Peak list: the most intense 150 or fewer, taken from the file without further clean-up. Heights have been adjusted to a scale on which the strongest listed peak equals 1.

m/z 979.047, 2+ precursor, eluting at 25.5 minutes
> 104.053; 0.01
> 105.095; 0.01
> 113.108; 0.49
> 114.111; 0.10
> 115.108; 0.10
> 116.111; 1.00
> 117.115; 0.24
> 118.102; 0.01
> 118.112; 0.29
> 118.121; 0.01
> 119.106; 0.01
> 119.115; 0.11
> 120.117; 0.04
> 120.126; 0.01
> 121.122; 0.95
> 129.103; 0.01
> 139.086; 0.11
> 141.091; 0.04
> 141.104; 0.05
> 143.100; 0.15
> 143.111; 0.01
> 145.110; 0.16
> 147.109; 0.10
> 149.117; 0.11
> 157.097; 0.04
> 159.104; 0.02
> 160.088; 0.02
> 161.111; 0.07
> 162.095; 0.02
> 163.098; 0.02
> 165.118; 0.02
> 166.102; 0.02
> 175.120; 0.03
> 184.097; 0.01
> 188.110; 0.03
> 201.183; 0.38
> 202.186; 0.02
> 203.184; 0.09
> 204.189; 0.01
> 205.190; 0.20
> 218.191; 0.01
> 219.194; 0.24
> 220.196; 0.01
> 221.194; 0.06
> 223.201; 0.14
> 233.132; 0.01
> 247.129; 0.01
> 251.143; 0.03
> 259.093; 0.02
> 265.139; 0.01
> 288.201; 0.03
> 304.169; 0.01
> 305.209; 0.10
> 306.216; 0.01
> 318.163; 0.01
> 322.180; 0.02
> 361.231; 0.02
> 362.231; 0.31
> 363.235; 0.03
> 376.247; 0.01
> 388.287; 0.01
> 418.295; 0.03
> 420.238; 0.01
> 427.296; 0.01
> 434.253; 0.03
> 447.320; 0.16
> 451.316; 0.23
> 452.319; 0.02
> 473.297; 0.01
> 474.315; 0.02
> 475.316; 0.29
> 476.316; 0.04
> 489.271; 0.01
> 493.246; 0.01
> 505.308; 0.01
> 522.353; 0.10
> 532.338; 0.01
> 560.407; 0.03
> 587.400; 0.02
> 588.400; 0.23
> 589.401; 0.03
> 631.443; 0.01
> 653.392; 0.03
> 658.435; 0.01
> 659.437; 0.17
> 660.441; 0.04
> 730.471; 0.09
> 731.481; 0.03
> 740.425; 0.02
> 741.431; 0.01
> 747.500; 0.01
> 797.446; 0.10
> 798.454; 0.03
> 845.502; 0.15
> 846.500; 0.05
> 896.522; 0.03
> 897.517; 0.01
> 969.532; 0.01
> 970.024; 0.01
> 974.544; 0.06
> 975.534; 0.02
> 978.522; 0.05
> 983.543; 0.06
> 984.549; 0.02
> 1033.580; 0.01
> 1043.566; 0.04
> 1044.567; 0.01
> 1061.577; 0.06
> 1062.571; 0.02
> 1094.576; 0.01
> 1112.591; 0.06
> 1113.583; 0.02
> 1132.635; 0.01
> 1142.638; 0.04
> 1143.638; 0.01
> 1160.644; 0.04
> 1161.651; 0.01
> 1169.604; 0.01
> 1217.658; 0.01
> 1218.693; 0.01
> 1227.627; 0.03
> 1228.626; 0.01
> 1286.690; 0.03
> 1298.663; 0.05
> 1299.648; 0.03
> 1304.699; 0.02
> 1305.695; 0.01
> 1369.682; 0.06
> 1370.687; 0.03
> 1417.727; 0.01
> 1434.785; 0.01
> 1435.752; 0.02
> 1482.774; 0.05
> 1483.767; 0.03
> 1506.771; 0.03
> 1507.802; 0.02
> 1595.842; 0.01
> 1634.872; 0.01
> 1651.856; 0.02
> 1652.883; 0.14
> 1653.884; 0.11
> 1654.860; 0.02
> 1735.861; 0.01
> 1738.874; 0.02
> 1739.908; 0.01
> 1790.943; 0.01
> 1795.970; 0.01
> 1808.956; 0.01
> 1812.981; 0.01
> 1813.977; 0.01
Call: [iTRAQ8plex]-GILAADESVGSMAK[iTRAQ8plex] (confidence 99%)
Calculated monoisotopic mass: 1956.0811 Da
Bond coverage: 13 of 13
From protein: Fructose-bisphosphate aldolase (A0A3Q1EBL1)
Residues: 29-42
Species: Acanthochromis polyacanthus
Order taken from the database: none
Explained peaks: reporter ion (116.111) | reporter ion (121.122) | reporter ion (113.108) | b1 (362.231) | reporter ion (118.112) | b2 (475.316) | reporter ion (117.115) | b3 (588.400) | y1 (451.316) | b4 (659.437) | a2 (447.320) | b6 (845.502) | reporter ion (119.115) | y5 (797.446) | tag ion (305.209) | reporter ion (114.111) | reporter ion (115.108) | y2 (522.353) | b5 (730.471) | b7 (974.544) | b8 (1061.577) | y11 (1369.682) | y8 (1112.591) | y7 (983.543) | b6 M+1 (846.500) | y12 (1482.774) | y10 (1298.663) | internal VG (157.097) | b2 M+1 (476.316) | b8-H2O (1043.566) | b4 M+1 (660.441) | b9-H2O (1142.638) | reporter ion (120.117) | b9 (1160.644) | y3 (653.392) | y6 (896.522) | b3 M+1 (589.401) | y11 M+1 (1370.687) | y9 (1227.627) | y12 M+1 (1483.767) | y5 M+1 (798.454) | a3 (560.407) | b13 (1506.771) | b1 M+1 (363.235) | b5 M+1 (731.481) | b11-H2O (1286.690) | y4 (740.425) | b11 (1304.699) | y1 M+1 (452.319) | y7 M+1 (984.549) | b12 (1435.752) | b8 M+1 (1062.571) | b12-H2O (1417.727) | Imm-M (104.053) | b9-H2O M+1 (1143.638) | reporter ion (118.102) | b9 M+1 (1161.651) | reporter ion (118.121) | b10 (1217.658) | a8 (1033.580) | y9 M+1 (1228.626) | b8-H2O M+1 (1044.567) | y8-H2O (1094.576) | y4 M+1 (741.431) | internal VG-CO (129.103) | y13 (1595.842) | b11 M+1 (1305.695) | reporter ion (119.106) | tag ion M+1 (306.216) | a4 (631.443)

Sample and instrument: Biological source: Acanthochromis polyacanthus. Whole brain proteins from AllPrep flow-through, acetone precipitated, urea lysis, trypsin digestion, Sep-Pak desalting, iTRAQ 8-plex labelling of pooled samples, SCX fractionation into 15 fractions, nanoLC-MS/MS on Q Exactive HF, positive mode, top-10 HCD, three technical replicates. Sample conditions: material: whole brain; time: juvenile, 5 weeks old; extract: protein, tryptic peptides, SCX fractionated; mixed channels: control and elevated CO2 (short-term, long-term, inter-generational) for sensitive and tolerant parental phenotypes. Proteolysis: trypsin. Instrument | Q Exactive HF.